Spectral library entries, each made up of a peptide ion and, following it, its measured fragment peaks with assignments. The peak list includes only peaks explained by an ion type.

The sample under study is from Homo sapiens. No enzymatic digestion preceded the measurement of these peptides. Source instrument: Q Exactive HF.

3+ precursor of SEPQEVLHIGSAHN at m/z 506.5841
110.072=100 (H immonium)
189.086=19 (a2)
217.080=8 (b2)
270.120=5 (y2)
341.160=4 (y3)
355.161=5 (internal-EPQ)
434.562=7 (y12^3)
454.227=4 (internal-PQEV)
485.210=10 (y5)
567.310=5 (internal-PQEVL)
594.293=5 (y11-NH3^2)
598.298=6 (y6)
651.334=7 (y12^2)
735.357=4 (y7)
848.424=3 (y8)
Match confidence: confident

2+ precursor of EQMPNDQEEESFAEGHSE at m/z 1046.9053
184.109=8 (internal-PN-CO)
195.087=14 (internal-GH)
212.103=26 (internal-PN)
240.098=68 (b2-H2O)
241.086=11 (b2-NH3)
258.109=100 (b2)
327.131=34 (internal-PND)
343.142=10 (internal-MPN)
371.141=12 (b3-H2O)
372.153=14 (y3)
389.148=11 (b3)
411.158=9 (y4-H2O)
429.175=32 (y4)
455.189=23 (internal-PNDQ)
458.174=8 (internal-MPND)
540.205=10 (y5-H2O)
558.221=28 (y5)
584.233=25 (internal-PNDQE)
611.246=10 (y6-H2O)
629.261=41 (y6)
758.316=9 (y7-H2O)
776.317=18 (y7)
843.823=23 (y15-H2O^2)
844.314=32 (y15-NH3^2)
845.339=11 (y8-H2O)
852.840=79 (y15^2)
863.356=40 (y8)
918.351=25 (y16^2)
974.391=14 (y9-H2O)
992.398=31 (y9)
1103.427=9 (y10-H2O)
1121.443=29 (y10)
1232.481=16 (y11-H2O)
1250.495=26 (y11)
1361.511=16 (y12-NH3)
1378.526=13 (y12)
1704.618=79 (b15-NH3)
Match confidence: confident